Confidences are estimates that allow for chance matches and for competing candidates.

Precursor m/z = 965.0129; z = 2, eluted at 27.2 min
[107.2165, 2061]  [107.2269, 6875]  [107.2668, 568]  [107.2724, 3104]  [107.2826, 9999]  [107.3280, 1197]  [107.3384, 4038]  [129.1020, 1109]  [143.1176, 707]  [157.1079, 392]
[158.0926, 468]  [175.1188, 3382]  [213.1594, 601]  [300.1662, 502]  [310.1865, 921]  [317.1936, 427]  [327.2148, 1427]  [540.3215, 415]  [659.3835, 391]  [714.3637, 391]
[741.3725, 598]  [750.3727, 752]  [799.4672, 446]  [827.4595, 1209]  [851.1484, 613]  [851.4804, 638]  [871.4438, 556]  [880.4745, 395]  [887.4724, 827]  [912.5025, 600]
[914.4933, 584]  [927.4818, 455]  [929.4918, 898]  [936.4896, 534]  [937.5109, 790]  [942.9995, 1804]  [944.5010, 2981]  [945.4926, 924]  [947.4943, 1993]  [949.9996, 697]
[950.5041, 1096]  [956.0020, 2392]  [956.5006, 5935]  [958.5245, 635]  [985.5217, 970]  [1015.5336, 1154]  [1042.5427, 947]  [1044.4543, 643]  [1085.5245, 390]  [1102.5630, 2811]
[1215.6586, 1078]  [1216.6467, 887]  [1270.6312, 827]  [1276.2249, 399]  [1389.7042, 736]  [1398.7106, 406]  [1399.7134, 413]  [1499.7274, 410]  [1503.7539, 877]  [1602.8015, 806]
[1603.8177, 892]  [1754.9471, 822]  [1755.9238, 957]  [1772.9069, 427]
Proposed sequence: GIRVNC(pam)ISAGPMQTLAAR
Reliability: 0.90
Modified residues: propionamide on C6
Theoretical neutral mass: 1928.0084 Da
Matched intensity: 46%
Cleavages seen: 14 of 17
Source protein: Enoyl-[acyl-carrier-protein] reductase [NADH] (Amuc_1642, B2UM18)
Position in protein: 185-202
Organism: Akkermansia muciniphila
Neutral mass: 1928.011 Da
Order taken from the database: I2-R3, P11-M12
Fragment annotation: 956.5006 is precursor-NH3++; 175.1188 is y1; 944.5010 is y9; 1102.5630 is y11; 956.0020 is precursor-H2O++; 327.2148 is b3; 827.4595 is b7; 1015.5336 is y10; 1215.6586 is y12; 985.5217 is b9; 1042.5427 is b10; 310.1865 is b3-NH3; 1603.8177 is y15 13C; 1503.7539 is y14; 887.4724 is y8; 1270.6312 is b12; 1602.8015 is y15; 750.3727 is b14++; 1389.7042 is y13; 143.1176 is a2; 741.3725 is b14-H2O++; 914.4933 is b8; 871.4438 is y16-NH3++; 936.4896 is y17++; 300.1662 is y3-NH3; 158.0926 is y1-NH3; 927.4818 is y9-NH3; 317.1936 is y3; 540.3215 is b5; 1399.7134 is b13 13C; 1499.7274 is b14; 1398.7106 is b13; 157.1079 is y1-H2O; 659.3835 is y6; 714.3637 is b6; 1085.5245 is y11-NH3

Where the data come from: The sample derives from Akkermansia muciniphila ATCC BAA-835. Proteolysis: trypsin. Instrument: Orbitrap Exploris 480; fragmentation: HCD.